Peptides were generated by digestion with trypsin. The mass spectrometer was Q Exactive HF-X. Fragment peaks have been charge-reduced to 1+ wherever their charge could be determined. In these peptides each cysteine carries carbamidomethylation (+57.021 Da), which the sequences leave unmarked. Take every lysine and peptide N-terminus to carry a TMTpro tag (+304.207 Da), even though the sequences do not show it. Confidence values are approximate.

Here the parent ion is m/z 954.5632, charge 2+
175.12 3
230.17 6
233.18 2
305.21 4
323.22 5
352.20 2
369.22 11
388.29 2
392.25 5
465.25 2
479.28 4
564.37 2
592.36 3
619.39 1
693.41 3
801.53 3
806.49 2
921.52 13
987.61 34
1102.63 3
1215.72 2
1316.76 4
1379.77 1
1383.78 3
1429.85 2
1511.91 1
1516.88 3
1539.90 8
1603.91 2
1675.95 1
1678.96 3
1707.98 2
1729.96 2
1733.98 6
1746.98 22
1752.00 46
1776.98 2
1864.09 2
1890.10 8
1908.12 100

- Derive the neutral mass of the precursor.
  1907.112 Da, found by subtracting 1.00728 from the m/z and multiplying the difference by 2.

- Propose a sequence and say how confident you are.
  SSITLDWKPPR
P(correct): 99%

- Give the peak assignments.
  175.12: y1
369.22: y3
801.53: y4
987.61: y5
1102.63: y6
1215.72: y7
1316.76: y8
1429.85: y9
1516.88: y10
392.25: b1
479.28: b2
592.36: b3
693.41: b4
806.49: b5
921.52: b6
1539.90: b8
352.20: y3-NH3
564.37: a3
1511.91: a8
1908.12: parent
305.21: cleaved tag